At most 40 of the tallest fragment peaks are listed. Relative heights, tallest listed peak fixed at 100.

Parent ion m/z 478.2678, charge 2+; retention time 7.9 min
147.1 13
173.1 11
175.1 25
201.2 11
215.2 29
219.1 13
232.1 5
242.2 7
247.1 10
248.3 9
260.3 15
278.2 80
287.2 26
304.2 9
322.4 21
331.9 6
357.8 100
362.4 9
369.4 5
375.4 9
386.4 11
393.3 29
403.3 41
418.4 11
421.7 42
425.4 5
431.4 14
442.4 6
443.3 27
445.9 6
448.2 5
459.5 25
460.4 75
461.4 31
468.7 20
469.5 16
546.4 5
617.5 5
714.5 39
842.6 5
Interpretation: IGAPADQKR - firm
Mods: none; Molecular formula: C40H70N14O13; Explained intensity: 33%; Species: Bacteroides thetaiotaomicron; Residues the ladder does not order: Q7-K8
What each peak is: 175.1 y1; 242.2 b3; 357.8 y6++; 393.3 y7++; 421.7 y8++; 431.4 y3; 546.4 y4; 617.5 y5; 714.5 y6; 842.6 y8

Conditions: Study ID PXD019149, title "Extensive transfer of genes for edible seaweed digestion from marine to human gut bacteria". Sample source (organism): Bacteroides thetaiotaomicron. Bacteroides thetaiotaomicron strain 3731 was grown on seaweed-derived carrageenan or galactose as the sole carbon source, in triplicate. Soluble, secreted and membrane proteomes were enriched and analysed by LC-MS/MS to find proteins used in seaweed polysaccharide degradation. Recorded for this sample: strain: 3731. Peptides were produced with trypsin as the protease. Run on LTQ Orbitrap Classic, fragmented with CID. Fragments were measured at unit resolution, so match them within 0.5 m/z.